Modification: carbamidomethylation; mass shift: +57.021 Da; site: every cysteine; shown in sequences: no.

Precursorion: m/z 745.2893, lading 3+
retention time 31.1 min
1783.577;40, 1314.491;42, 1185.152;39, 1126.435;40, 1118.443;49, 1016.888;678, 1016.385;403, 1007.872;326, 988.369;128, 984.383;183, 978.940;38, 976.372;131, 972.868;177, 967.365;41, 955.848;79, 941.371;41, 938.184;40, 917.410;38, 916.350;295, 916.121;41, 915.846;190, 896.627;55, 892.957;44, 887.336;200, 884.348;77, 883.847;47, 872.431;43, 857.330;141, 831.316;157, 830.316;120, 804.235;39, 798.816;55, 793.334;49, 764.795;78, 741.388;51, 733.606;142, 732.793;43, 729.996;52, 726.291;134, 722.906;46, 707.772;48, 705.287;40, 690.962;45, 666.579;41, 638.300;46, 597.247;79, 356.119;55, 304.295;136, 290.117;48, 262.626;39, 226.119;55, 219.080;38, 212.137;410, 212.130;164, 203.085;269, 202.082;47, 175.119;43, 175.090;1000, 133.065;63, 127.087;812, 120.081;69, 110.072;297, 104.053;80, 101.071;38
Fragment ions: 175.119 = y1; 597.247 = y5; 726.291 = y6; 857.330 = y7; 988.369 = y8; 707.772 = y12²⁺; 764.795 = y13²⁺; 830.316 = y14²⁺; 887.336 = y15²⁺; 915.846 = y16²⁺; 972.868 = y17²⁺; 1016.385 = y18²⁺; 203.085 = b2; 290.117 = b3; 793.334 = y7-CH4SO; 732.793 = y13-CH4SO²⁺; 883.847 = y16-CH4SO²⁺; 984.383 = y18-CH4SO²⁺; 1007.872 = y18-NH3²⁺; 175.090 = a2; 202.082 = int(SN); 219.080 = int(MS); 104.053 = imm M; 110.072 = imm H; 884.348 = y16-CH4SO²⁺ iso1; 916.350 = y16²⁺ iso1; 1016.888 = y18²⁺ iso1
Proposed sequence: AMSNGNMNTMGHMMEM(ox)MGSR (0.50); else AMSNGNMNTMGHMMEMM(ox)GSR (0.45)
Too few site-determining ions to place the modification firmly.
Neutral mass: 2232.846 Da

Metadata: The sample was taken from Homo sapiens. Recorded for this sample: strain: U2OS; material: cells; method: Q Exactive HF; fraction: F6. Fragmentation type: HCD.